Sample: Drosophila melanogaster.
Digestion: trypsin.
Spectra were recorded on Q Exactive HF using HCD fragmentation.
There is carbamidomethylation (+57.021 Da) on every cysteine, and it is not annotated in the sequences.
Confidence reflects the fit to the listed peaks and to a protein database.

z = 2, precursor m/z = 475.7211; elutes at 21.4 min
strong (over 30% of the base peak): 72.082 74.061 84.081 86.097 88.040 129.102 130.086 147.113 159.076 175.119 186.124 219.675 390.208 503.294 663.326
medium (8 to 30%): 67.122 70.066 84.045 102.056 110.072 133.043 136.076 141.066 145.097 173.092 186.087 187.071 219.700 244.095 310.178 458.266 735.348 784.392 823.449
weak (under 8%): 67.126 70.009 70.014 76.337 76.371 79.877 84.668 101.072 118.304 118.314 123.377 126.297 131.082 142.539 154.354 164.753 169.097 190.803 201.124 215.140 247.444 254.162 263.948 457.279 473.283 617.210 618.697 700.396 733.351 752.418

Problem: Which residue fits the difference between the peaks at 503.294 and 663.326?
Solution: A gap of 160.032 fits cysteine (C) with carbamidomethylation, residue mass 160.031.

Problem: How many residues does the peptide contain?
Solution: Residue count: 8.

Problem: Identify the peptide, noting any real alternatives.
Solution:
#1 TGECLTNR (very strong)

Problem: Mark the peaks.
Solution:
a1+ 74.061
imm. E-H2O 84.045
imm. L/I 86.097
imm. E 102.056
a2+ 131.082
imm. C(cam) 133.043
b2-H2O+ 141.066
b2+ 159.076
y1+ 175.119
y3+ 390.208
y4+ 503.294
y5+ 663.326

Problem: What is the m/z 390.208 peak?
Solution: Assignment for m/z 390.208: y3+, i.e. the last 3 residues (TNR), charge 1+.

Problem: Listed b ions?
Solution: b2.

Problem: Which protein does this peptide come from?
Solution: Aldehyde oxidase 1 (AOX1, Q9VF53), residues 1172 to 1179.

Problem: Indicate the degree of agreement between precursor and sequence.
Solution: The error is -1.1 ppm relative to the theoretical m/z of 475.7216.